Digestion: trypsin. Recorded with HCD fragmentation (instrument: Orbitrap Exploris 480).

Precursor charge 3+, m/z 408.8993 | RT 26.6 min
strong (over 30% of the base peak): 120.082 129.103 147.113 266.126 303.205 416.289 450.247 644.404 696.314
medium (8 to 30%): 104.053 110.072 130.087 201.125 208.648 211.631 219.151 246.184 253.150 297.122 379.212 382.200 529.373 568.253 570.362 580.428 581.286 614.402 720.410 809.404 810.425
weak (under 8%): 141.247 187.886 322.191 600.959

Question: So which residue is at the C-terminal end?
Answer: K (lysine).

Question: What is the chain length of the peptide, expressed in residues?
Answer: 12 residues in total.

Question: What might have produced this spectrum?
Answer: AGHLAMDILGVK
How sure: 99%

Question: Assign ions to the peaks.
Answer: 416.289 y4; 303.205 y3; 696.314 b7; 450.247 b5; 147.113 y1; 129.103 y1-18; 266.126 b3; 644.404 y6; 379.212 b4; 130.087 y1-17; 529.373 y5; 104.053 Imm-M; 581.286 b6; 246.184 y2; 110.072 Imm-H; 208.648 y4^2; 809.404 b8; 322.191 internal HLA

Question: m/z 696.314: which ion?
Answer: Peak m/z 696.314 -> b7: the first 7 residues (AGHLAMD), charge 1+.